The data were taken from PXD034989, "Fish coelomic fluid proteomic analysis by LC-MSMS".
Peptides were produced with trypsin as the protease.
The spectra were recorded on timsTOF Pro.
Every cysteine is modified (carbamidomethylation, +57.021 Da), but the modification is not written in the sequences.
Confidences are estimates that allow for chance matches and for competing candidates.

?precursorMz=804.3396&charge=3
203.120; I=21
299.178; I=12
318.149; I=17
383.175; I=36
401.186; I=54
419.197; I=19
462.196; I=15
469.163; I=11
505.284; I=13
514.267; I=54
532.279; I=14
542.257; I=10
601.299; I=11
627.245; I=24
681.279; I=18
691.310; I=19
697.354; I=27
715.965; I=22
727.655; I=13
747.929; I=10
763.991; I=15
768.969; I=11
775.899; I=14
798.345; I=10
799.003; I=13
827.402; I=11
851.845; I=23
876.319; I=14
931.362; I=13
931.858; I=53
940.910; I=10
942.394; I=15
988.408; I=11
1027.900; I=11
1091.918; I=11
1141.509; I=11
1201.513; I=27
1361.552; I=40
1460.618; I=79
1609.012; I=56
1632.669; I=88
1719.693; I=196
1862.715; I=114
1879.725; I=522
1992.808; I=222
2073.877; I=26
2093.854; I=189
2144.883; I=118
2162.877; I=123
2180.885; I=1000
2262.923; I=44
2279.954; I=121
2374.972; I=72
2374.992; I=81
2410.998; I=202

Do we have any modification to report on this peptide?
Negative.

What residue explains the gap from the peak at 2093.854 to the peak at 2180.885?
The separation is 87.031, consistent with serine (S) at residue mass 87.032.

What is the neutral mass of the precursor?
The expression (m/z − 1.00728) × 3 evaluates to 2409.997 Da.

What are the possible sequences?
#1 MVSTLCSGDVCQCSERPCHK (99%)

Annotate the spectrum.
a2 203.120 | b3 318.149 | b4-H2O 401.186 | b4 419.197 | b5-H2O 514.267 | b5 532.279 | y10(2+) 681.279 | y5 697.354 | y14-NH3(2+) 851.845 | y15-H2O(2+) 931.362 | y15-NH3(2+) 931.858 | y9 1201.513 | y10 1361.552 | y11 1460.618 | y13 1632.669 | y14 1719.693 | y15-NH3 1862.715 | y15 1879.725 | y16 1992.808 | y17 2093.854 | y18-H2O 2162.877 | y18 2180.885 | y19-NH3 2262.923 | y19 2279.954 | precursor 2410.998

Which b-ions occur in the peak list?
b3, b4 and b5.

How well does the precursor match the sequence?
Against the calculated m/z of 804.3392, the error is +0.6 ppm.